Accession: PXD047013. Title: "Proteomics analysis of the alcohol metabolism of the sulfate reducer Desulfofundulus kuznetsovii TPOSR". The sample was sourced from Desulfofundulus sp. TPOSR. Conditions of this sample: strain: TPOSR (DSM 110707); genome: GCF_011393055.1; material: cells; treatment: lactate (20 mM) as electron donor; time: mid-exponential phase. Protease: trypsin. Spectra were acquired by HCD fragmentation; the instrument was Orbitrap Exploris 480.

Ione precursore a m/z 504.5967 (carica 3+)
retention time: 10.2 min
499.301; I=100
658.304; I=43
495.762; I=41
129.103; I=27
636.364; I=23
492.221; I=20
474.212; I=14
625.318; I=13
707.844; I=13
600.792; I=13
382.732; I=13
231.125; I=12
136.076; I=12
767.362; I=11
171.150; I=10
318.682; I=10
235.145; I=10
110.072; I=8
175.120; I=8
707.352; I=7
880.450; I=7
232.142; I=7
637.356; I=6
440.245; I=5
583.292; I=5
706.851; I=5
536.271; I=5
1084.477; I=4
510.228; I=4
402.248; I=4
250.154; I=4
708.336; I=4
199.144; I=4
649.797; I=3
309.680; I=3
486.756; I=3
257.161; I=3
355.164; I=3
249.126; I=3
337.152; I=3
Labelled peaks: y1 at 175.120 | y4 at 402.248 | y5 at 499.301 | y5++ at 250.154 | y6 at 636.364 | y6++ at 318.682 | y7++ at 382.732 | y8++ at 440.245 | y9++ at 495.762 | y12++ at 625.318 | y13++ at 706.851 | y9-H2O++ at 486.756 | a2 at 235.145 | int. E[Dehydrated]DK-H2O at 337.152 | int. E[Dehydrated]DK at 355.164 | int. E[Dehydrated]DKH at 492.221 | imm H at 110.072 | imm Y at 136.076 | y13++ isotope at 707.352
Best hit: VYGTTE[Dehydrated]DKHPGVAR
Match probability: 45%
Not ruled out: VYGT[Dehydrated]TEDKHPGVAR - 20%; VYGTT[Dehydrated]EDKHPGVAR - 20%
The doubt is over which residue is modified.
Protein match: sulfate adenylyltransferase (SAMN02745219_03055, A0A1M6L4S9)
Neutral mass: 1510.768 Da